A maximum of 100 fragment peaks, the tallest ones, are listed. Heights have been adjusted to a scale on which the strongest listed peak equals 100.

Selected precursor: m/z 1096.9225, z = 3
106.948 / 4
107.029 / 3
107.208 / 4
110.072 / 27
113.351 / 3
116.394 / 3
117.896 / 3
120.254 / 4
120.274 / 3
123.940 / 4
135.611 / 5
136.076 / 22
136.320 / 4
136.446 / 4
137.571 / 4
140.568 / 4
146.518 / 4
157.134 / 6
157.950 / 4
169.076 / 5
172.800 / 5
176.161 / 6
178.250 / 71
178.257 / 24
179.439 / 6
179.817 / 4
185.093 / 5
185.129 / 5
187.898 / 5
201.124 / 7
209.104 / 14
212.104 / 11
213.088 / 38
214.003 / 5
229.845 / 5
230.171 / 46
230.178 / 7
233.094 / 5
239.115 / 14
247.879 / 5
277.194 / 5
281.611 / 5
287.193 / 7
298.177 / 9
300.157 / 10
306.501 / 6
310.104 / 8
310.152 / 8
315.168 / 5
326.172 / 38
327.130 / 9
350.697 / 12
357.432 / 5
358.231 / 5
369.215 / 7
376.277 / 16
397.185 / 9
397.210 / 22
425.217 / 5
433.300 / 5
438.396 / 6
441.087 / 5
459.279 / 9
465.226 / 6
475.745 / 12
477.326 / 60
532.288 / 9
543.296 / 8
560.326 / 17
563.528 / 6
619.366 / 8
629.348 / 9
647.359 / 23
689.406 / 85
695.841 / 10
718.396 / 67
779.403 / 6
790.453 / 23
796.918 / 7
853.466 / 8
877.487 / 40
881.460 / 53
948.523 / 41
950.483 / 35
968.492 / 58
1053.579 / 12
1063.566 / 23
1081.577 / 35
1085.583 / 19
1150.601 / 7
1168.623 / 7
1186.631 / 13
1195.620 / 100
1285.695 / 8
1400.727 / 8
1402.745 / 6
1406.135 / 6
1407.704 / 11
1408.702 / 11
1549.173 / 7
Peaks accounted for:
- y_1, 376.28
- y_2, 477.33
- y_4, 689.41
- y_5, 790.45
- y_6, 877.49
- y_7, 948.52
- y_8, 1085.58
- y_8++, 543.30
- y_9, 1186.63
- y_10, 1285.70
- y_11, 1400.73
- b_1, 287.19
- b_2, 358.23
- b_3, 459.28
- b_4, 560.33
- b_5, 647.36
- b_6, 718.40
- b_7, 881.46
- b_8, 968.49
- b_9, 1081.58
- b_10, 1195.62
- b_12, 1407.70
- y_9-H2O, 1168.62
- b_5-H2O, 629.35
- b_8-H2O, 950.48
- b_9-H2O, 1063.57
- a_5, 619.37
- a_7, 853.47
- a_9, 1053.58
- int LA-CO, 157.13
- int PD-CO, 185.09
- int LA, 185.13
- int SL, 201.12
- int HA, 209.10
- int NP, 212.10
- int PD, 213.09
- int TH, 239.12
- int DLA, 300.16
- int THA, 310.15
- int SLN, 315.17
- int PDL, 326.17
- int NPD, 327.13
- int THAS, 397.19
- int PDLA, 397.21
- imm H, 110.07
- imm Y, 136.08
- whole tag, 230.17
- b_12 isotope, 1408.70
First choice: (tmt)-GATTSAYSLNPDLAIAIDVTHASTPDTK(tmt) - high, 99%
Elemental formula: C138[13C]8H236N34[15N]2O49; Theoretical neutral mass: 3287.7291 Da; Matched intensity: 75%; Bond coverage: 21 of 27; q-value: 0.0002; Protein match: Peptidase M42 family protein (Dhaf_2768, B8FX73); Location: 217-244; Protein's organism: Desulfitobacterium hafniense; Observed mass: 3287.746 Da

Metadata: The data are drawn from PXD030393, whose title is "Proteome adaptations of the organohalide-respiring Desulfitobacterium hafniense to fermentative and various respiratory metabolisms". The sample comes from Desulfitobacterium hafniense DCB-2. Experimental condition: strain: DCB-2; material: cells; extract: OFF-Gel peptide fraction; fraction: 02. The peptides result from digestion with trypsin. Mass spectrometer Orbitrap Fusion Lumos, fragmentation HCD.